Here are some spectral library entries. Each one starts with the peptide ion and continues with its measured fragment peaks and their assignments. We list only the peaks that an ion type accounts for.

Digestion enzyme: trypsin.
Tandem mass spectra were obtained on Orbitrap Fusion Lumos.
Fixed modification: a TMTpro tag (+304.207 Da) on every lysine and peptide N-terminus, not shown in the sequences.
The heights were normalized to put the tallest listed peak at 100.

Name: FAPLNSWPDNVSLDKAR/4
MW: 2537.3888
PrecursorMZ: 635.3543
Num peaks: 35
159.091 32 imm W
202.082 2 int. NS
213.086 3 int. PD
226.824 32 y3³⁺
305.214 5 whole tag
325.186 9 int. PLN
327.128 9 int. PDN
339.733 7 y3²⁺
424.288 3 a1
452.282 17 b1
473.601 6 y10³⁺
495.324 3 a2
497.303 10 y6²⁺
523.319 73 b2
546.838 3 y7²⁺
594.858 2 y8-H2O²⁺
603.858 15 y8²⁺
661.374 14 y9²⁺
700.894 2 y10-H2O²⁺
701.390 2 y10-NH3²⁺
705.460 5 a4
709.898 100 y10²⁺
733.455 25 b4
802.938 5 y11²⁺
846.453 2 y12²⁺
846.954 3 y12²⁺+i
847.501 6 b5
894.964 2 y13-NH3²⁺
903.478 3 y13²⁺
906.569 3 y5
916.518 9 b6-H2O
934.530 12 b6
993.601 6 y6
1206.709 2 y8
1418.797 3 y10
Probability: 99%

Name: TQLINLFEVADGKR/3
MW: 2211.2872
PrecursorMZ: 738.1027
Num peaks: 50
175.119 14 y1
214.155 2 int. QL-CO
228.134 6 int. IN
242.151 3 int. QL
305.214 7 whole tag
332.724 100 y3²⁺
375.203 3 int. NLF
378.267 4 a1
390.240 4 y4²⁺
406.262 18 b1
425.756 3 y5²⁺
475.291 19 y6²⁺
490.331 4 int. GK
506.324 3 a2
534.320 29 b2
539.809 2 y7²⁺
613.343 5 y8²⁺
619.408 7 a3
647.405 58 b3
664.441 57 y3
669.888 5 y9²⁺
726.908 8 y10²⁺
732.099 10 p-H2O³⁺
732.424 9 p-NH3³⁺
760.487 34 b4
779.468 10 y4
783.450 9 y11²⁺
832.493 2 y5-H2O
833.479 11 y5-NH3
839.993 7 y12²⁺
850.506 17 y5
874.530 36 b5
895.513 4 y13-NH3²⁺
904.020 14 y13²⁺
932.552 5 y6-NH3
949.572 18 y6
987.615 19 b6
1134.682 9 b7
1208.655 4 y8-NH3
1225.684 33 y8
1263.727 13 b8
1338.771 16 y9
1362.792 4 b9
1434.811 3 y10-H2O
1435.779 6 y10-NH3
1452.810 41 y10
1531.833 3 b11-NH3
1548.856 25 b11
1565.898 19 y11
1678.973 9 y12
Probability: 99%